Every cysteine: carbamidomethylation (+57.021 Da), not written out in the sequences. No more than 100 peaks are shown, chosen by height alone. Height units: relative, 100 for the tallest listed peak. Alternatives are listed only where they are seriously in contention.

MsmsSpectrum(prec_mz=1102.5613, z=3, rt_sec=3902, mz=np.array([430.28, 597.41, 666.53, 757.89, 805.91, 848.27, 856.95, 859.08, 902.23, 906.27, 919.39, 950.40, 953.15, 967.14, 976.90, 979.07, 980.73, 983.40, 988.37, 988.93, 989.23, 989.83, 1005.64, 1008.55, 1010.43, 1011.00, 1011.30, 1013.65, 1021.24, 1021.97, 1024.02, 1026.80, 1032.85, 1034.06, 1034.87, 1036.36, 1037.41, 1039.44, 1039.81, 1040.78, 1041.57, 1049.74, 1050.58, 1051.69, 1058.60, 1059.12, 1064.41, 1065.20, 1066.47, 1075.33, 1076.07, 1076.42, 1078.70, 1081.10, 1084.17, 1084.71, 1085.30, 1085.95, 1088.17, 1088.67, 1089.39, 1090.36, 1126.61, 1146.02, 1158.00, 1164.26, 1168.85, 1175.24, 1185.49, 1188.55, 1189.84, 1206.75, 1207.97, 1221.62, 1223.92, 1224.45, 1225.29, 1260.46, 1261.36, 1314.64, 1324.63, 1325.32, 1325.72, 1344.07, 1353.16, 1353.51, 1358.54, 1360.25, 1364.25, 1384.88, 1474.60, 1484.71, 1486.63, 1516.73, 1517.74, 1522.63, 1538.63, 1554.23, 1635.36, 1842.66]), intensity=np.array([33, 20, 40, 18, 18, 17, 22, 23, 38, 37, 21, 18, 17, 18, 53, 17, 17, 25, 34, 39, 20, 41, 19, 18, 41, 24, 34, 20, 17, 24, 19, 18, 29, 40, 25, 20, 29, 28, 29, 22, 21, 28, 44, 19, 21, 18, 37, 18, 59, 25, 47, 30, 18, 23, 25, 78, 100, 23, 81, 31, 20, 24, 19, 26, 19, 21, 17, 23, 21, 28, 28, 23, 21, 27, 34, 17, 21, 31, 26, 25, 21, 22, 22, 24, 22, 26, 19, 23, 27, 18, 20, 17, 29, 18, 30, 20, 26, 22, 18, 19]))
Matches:
- LSEKEAEAASLAEDAQQKADAVGVTVDGLFNK as its M+1 isotope (weak, 50%)
- LSEKEAEAASLAEDAQQKADAVGVTVDGLFN(+0.98)K (very weak, 35%)
Deamidation and a 13C precursor both add about 1 Da.
Fragment assignments (first sequence): b18++ (950.40), y19++ (988.93), y10+ (1049.74), y21++ (1088.67), y23++ (1188.55), b24++ (1206.75), y24++ (1223.92), y26++ (1324.63), b27++ (1364.25), b30++ (1522.63)

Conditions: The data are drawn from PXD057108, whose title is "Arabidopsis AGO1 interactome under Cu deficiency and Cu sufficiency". Organism(s): Arabidopsis thaliana. Seedlings grown 12 days on Cu-sufficient or Cu-deficient plates; TST-AGO1 complexes purified on Strep-Tactin XT; short SDS-PAGE, in-gel trypsin digestion, C18 desalting; nanoLC C18 60 min gradient, Orbitrap Fusion positive DDA Top50 with CID ion-trap MS/MS. Proteolysis: trypsin. MS2 spectra: CID, acquired on Orbitrap Fusion. MS2 resolution: low (0.5 m/z tolerance).